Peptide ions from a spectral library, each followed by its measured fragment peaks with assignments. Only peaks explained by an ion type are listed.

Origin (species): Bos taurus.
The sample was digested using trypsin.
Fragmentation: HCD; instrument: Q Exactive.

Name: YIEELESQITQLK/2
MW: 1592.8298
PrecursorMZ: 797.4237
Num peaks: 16
147.113 39 y1
249.160 100 a2
260.197 20 y2
277.156 39 b2
354.167 9 internal IEE-H2O
371.230 9 y3-NH3
372.177 17 internal IEE
406.199 14 b3
489.304 27 y4
535.245 20 b4
602.387 12 y5
817.477 40 y7
946.517 46 y8
1059.599 25 y9
1188.640 29 y10
1317.693 51 y11
How sure: 0.99